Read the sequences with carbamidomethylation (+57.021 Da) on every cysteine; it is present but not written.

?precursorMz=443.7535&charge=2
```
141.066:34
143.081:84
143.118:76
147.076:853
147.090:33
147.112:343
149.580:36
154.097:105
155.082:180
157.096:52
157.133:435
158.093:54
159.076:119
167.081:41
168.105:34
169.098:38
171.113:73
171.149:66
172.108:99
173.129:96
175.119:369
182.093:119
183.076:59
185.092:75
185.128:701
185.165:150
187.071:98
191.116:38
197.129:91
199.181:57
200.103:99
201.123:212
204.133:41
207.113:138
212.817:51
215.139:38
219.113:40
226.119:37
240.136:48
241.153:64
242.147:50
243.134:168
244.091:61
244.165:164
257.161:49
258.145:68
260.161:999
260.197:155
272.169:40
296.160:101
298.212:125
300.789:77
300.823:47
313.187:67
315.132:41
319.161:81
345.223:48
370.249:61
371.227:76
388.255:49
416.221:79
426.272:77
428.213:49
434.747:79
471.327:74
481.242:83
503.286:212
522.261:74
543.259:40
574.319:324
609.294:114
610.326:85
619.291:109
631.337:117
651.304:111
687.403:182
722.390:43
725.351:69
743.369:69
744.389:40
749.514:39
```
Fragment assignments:
147.112,y1
574.319,y5
503.286,y4
687.403,y6
260.197,y2
182.093,b2-H2O
609.294,b6-H2O
296.160,b3-NH3
172.108,a2
200.103,b2
481.242,b5-H2O
434.747,p-H2O(2+)
371.227,y3-NH3
313.187,b3
183.076,b2-NH3
428.213,int. LADQ
388.255,y3
722.390,b7-H2O
315.132,int. ADQ
Possible sequences:
- QALADQLK (99%)
Mods: none; Precursor mass error: +0.5 ppm; Measured neutral mass: 885.492 Da

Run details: Origin (species): Rattus norvegicus. Sample conditions: strain: Sprague-Dawley; material: liver; treatment: none (standard diet alone); dose: 0 mg/kg body weight; medium: standard diet; time: 12 weeks. Proteins were subjected to digestion with trypsin. MS instrument: Q Exactive | fragmentation: HCD.